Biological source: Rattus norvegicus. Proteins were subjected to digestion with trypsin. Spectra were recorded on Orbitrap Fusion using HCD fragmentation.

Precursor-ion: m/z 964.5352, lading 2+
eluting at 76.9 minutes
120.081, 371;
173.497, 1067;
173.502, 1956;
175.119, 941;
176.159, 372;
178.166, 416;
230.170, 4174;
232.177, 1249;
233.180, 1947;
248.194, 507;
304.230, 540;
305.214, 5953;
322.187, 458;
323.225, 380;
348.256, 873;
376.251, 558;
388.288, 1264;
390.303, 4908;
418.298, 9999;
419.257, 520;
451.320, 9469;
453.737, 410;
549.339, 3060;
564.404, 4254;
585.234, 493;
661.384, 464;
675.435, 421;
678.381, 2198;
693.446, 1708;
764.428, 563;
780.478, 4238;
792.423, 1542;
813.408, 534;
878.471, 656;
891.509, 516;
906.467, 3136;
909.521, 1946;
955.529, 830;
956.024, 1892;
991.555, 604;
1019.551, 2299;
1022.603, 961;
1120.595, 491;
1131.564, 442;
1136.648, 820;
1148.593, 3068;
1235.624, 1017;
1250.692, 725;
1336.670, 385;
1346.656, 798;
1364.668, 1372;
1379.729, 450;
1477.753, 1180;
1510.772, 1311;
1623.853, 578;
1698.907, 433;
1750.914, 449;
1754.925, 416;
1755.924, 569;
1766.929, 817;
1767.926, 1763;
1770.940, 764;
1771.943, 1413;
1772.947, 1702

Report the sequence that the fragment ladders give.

The neutral mass calculated from the precursor m/z 964.5352 and charge 2+ is 1927.056 Da.

The y series goes from the C-terminus, and its starting value is water plus a proton (19.018):
y1 451.320: +432.302 = K(+304.21)
y2 564.404: +113.084 = L/I
y3 693.446: +129.042 = E
y4 780.478: +87.032 = S
y5 909.521: +129.043 = E
y6 1022.603: +113.082 = L/I
y7 1136.648: +114.045 = N
y8 1250.692: +114.044 = N
y9 1379.729: +129.037 = E
y10 1510.772: +131.043 = M
Remaining mass between the last y ion and MH+: 417.29 = L/I with the terminal +304.21

b ladder as read from the N-terminus, with a proton (1.007) as the base:
b1 418.298: +417.291 = L/I with the terminal +304.21
b2 549.339: +131.041 = M
b3 678.381: +129.042 = E
b4 792.423: +114.042 = N
b5 906.467: +114.044 = N
b6 1019.551: +113.084 = L/I
b7 1148.593: +129.042 = E
b8 1235.624: +87.031 = S
b9 1364.668: +129.044 = E
b10 1477.753: +113.085 = L/I
Subtracting water and the last b ion from MH+: 432.30 = K(+304.21)

Calculated mass 1927.058 Da; matched peptide [TMTpro]-IMENNLESELK[TMTpro]. Caveat: nothing in these steps tells L from I.

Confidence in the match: 0.99
Fragment assignments: 305.214 is cleaved tag, 390.303 is a1, 418.298 is b1, 451.320 is y1, 549.339 is b2, 564.404 is y2, 675.435 is y3-H2O, 678.381 is b3, 693.446 is y3, 764.428 is a4, 780.478 is y4, 792.423 is b4, 878.471 is a5, 891.509 is y5-H2O, 906.467 is b5, 909.521 is y5, 955.529 is precursor-H2O^2+, 956.024 is precursor-NH3^2+, 991.555 is a6, 1019.551 is b6, 1022.603 is y6, 1120.595 is a7, 1131.564 is b7-NH3, 1136.648 is y7, 1148.593 is b7, 1235.624 is b8, 1250.692 is y8, 1336.670 is a9, 1346.656 is b9-H2O, 1364.668 is b9, 1379.729 is y9, 1477.753 is b10, 1510.772 is y10